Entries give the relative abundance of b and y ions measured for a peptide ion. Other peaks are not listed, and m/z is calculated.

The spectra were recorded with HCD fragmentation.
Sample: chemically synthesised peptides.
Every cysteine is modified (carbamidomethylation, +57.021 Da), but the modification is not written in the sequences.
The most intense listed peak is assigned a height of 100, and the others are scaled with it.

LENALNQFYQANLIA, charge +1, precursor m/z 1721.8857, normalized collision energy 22
629.362	5	y6
783.400	14	b7
792.425	11	y7
930.468	33	b8
939.493	10	y8
1067.552	8	y9
1093.531	33	b9
1181.595	11	y10
1221.590	41	b10
1292.627	64	b11
1294.679	4	y11
1406.670	34	b12
1479.759	5	y13
1519.754	100	b13
1632.838	85	b14

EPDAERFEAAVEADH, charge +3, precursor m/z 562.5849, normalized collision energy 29
156.077	80	y1
271.104	40	y2
285.630	23	y5 2+
321.148	3	y6 2+
342.141	45	y3
356.667	2	y7 2+
423.193	2	b7 2+
471.183	100	y4
570.252	83	y5
572.773	33	y10 2+
637.294	46	y11 2+
641.289	56	y6
672.807	28	b12 2+
672.813	28	y12 2+
712.326	49	y7
730.326	59	y13 2+
778.852	3	y14 2+
841.369	7	y8
988.437	3	y9
1116.496	2	b10

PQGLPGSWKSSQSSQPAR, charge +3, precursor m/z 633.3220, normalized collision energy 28
175.119	4	y1
226.119	22	b2
283.140	17	b3
343.209	7	y3
396.224	30	b4
471.267	1	y4
519.772	2	b10 2+
538.278	4	y10 2+
558.299	4	y5
563.288	2	b11 2+
627.317	13	b12 2+
631.318	3	y11 2+
637.330	2	b7
645.331	8	y6
674.834	2	y12 2+
703.345	4	y13 2+
751.871	100	y14 2+
773.390	5	y7
778.379	2	b15 2+
808.413	9	y15 2+
823.410	5	b8
836.924	36	y16 2+
860.422	6	y8
900.953	9	y17 2+
947.454	14	y9
1075.549	3	y10

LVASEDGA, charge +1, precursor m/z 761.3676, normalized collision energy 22
213.160	9	b2
262.103	13	y3
284.197	17	b3
371.229	19	b4
391.146	18	y4
478.178	63	y5
500.271	46	b5
549.215	100	y6
615.298	80	b6
648.284	6	y7
672.320	28	b7

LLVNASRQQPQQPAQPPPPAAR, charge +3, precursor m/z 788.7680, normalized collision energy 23
175.119	2	y1
227.175	10	b2
304.679	5	y6 2+
326.244	4	b3
353.206	28	y7 2+
417.235	2	y8 2+
501.280	23	y10 2+
505.791	3	b9 2+
565.309	5	y11 2+
608.352	11	y6
618.346	6	b11 2+
677.865	29	y13 2+
682.376	38	b12 2+
705.404	100	y7
730.902	3	b13 2+
754.457	2	b7
766.421	8	b14 2+
830.450	21	b15 2+
833.463	14	y8
878.976	3	b16 2+
882.516	6	b8
883.974	3	y16 2+
904.500	4	y9
927.490	8	y17 2+
927.503	8	b17 2+
963.009	4	y18 2+
1001.553	51	y10
1010.574	52	b9
1020.030	10	y19 2+
1069.564	9	y20 2+
1129.611	5	y11
1235.686	10	b11
1363.744	29	b12
1531.834	2	b14
1659.893	8	b15